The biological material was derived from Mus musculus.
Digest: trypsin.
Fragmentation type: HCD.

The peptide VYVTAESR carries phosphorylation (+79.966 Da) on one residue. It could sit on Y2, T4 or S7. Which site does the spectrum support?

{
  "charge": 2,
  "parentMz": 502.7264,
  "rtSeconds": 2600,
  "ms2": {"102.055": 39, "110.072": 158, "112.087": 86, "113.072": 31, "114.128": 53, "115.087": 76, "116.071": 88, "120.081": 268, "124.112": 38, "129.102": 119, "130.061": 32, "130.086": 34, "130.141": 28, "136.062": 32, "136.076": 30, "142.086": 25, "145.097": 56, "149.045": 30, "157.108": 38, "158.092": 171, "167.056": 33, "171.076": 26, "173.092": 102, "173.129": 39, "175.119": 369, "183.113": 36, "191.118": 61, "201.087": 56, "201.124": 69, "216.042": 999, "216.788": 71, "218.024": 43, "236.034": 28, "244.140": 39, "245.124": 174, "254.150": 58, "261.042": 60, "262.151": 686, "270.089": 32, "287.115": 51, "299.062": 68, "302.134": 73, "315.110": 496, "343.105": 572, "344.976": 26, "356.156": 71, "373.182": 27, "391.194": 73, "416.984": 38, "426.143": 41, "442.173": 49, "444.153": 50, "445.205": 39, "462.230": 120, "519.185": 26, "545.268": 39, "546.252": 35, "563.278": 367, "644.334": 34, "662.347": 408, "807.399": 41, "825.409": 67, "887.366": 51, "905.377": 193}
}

The location is Y2: VY(ph)VTAESR. b2 at 343.105, y5 at 563.278 and y6 at 662.347 will fit Y2 but will not fit T4. The observation of y2 at 262.151, b2 at 343.105 and y6 at 662.347 is consistent with Y2 and inconsistent with S7.

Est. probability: 0.99
Annotation: [(102.055, "immonium E"), (112.087, "immonium R-NH3"), (136.076, "immonium Y"), (145.097, "int(TA-CO)"), (157.108, "y1-H2O"), (158.092, "y1-NH3"), (173.092, "int(TA)"), (173.129, "int(VT-CO)"), (175.119, "y1"), (183.113, "int(VT-H2O)"), (201.087, "int(AE)"), (201.124, "int(VT)"), (216.042, "immonium Y(ph)"), (244.140, "y2-H2O"), (245.124, "y2-NH3"), (262.151, "y2"), (302.134, "int(TAE)"), (315.110, "a2"), (343.105, "b2"), (373.182, "y3-H2O"), (391.194, "y3"), (426.143, "int(Y(ph)VT-H2O)"), (442.173, "b3"), (444.153, "int(Y(ph)VT)"), (445.205, "y4-NH3"), (462.230, "y4"), (545.268, "y5-H2O"), (546.252, "y5-NH3"), (563.278, "y5"), (644.334, "y6-H2O"), (662.347, "y6"), (887.366, "y7-H2O"), (905.377, "y7")]